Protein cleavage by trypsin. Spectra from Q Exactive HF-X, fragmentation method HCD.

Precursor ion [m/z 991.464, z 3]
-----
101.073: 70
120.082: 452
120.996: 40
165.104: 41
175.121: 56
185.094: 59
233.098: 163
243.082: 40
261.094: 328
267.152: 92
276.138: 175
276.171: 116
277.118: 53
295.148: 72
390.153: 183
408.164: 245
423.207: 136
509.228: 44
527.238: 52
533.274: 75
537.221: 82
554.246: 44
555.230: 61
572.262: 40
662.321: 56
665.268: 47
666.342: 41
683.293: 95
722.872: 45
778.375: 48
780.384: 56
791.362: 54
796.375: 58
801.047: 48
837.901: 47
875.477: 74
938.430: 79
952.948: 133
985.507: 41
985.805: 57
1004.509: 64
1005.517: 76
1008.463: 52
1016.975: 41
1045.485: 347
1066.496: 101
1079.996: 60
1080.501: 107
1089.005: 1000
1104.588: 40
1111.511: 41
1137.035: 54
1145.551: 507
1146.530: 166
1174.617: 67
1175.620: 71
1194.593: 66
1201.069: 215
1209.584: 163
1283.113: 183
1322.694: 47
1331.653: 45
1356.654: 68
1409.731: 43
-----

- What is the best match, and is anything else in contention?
  1. EMFFQISGQTEDDLHKQFEEGAETR - almost certain

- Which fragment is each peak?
  175.121 y1, 276.171 y2, 533.274 y5, 662.321 y6, 791.362 y7, 938.430 y8, 1066.496 y9, 1194.593 y10, 1331.653 y11, 722.872 y12 2+, 780.384 y13 2+, 837.901 y14 2+, 952.948 y16 2+, 1016.975 y17 2+, 1045.485 y18 2+, 1089.005 y19 2+, 1145.551 y20 2+, 1209.584 y21 2+, 1283.113 y22 2+, 1356.654 y23 2+, 261.094 b2, 408.164 b3, 555.230 b4, 683.293 b5, 796.375 b6, 1008.463 y17-NH3 2+, 1079.996 y19-H2O 2+, 1080.501 y19-NH3 2+, 1137.035 y20-NH3 2+, 1201.069 y21-NH3 2+, 243.082 b2-H2O, 390.153 b3-H2O, 537.221 b4-H2O, 778.375 b6-H2O, 233.098 a2, 527.238 a4, 267.152 internal-FF-CO, 276.138 internal-FQ, 295.148 internal-FF, 423.207 internal-FFQ, 101.073 Imm-Q, 120.082 Imm-F

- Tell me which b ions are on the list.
  b2, b3, b4, b5 and b6.

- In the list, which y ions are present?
  y1, y2, y5, y6, y7, y8, y9, y10, y11, y12, y13, y14, y16, y17, y18, y19, y20, y21, y22 and y23.

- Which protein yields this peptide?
  Trigger factor (tig, A0AB35FYB7, Leuconostoc gelidum), residues 337 to 361; the same sequence is also encoded elsewhere (other genes: 1).

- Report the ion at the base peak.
  Identity of m/z 1089.005: y19 2+ - the last 19 residues (SGQTEDDLHKQFEEGAETR), charge 2+.